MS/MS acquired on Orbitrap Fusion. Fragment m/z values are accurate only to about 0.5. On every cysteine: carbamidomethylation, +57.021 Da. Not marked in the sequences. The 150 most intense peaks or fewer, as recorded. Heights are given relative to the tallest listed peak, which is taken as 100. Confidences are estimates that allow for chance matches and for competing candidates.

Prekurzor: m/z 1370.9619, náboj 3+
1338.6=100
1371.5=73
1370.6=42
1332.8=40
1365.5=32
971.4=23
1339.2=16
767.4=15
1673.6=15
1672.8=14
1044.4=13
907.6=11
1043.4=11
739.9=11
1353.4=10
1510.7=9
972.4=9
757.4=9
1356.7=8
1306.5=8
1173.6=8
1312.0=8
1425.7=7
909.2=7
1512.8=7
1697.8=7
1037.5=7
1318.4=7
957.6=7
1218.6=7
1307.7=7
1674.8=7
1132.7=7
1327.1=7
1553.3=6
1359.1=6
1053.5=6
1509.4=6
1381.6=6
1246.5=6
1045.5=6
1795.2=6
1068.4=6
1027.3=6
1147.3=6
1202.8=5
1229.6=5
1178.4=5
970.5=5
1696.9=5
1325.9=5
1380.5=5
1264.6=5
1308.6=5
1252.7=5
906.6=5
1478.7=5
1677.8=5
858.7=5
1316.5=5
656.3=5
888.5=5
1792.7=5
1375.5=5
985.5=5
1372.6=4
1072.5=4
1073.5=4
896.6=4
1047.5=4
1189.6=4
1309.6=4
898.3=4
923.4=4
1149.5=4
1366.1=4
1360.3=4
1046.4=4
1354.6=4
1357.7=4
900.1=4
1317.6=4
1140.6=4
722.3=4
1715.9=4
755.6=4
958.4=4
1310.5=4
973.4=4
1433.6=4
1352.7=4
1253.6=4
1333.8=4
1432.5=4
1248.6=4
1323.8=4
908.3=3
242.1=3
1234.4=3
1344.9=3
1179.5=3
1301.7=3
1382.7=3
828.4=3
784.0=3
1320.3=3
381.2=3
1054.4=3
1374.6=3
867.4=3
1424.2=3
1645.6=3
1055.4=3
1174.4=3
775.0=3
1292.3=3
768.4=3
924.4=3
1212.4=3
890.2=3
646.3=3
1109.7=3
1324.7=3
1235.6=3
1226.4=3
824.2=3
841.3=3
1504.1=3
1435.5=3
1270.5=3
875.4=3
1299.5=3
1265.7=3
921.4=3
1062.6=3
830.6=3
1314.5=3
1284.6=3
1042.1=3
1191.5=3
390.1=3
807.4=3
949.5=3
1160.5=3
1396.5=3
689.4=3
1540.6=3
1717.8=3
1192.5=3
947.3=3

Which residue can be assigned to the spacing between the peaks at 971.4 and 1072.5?
Taking the difference yields 101.1, in agreement with threonine (T), residue mass 101.0.

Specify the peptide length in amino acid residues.
Length: 38 residues.

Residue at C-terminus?
R, arginine.

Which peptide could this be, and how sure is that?
TQSEESR(+10.01)PQSLQQPATSTTETPAS(+79.97)PAHTTPQTQSTSGR(+10.01) - 90%; or TQSEESR(+10.01)PQSLQQPATSTTET(+79.97)PASPAHTTPQTQSTSGR(+10.01) - 5%
Localization is not certain.

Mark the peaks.
- 242.1: y2
- 971.4: y9
- 1072.5: y10
- 1173.6: y11
- 1478.7: y14
- 739.9: y14^2
- 828.4: b7
- 1053.5: b9
- 1677.8: b15
- 1715.9: y17-H3PO4
- 907.6: y17^2 or b8-H2O
- 1356.7: b25-H2O^2 or y26-H2O^2
- 1338.6: precursor-H3PO4^3
- 972.4: y9 isotope
- 1054.4: b9 isotope
- 1174.4: y11 isotope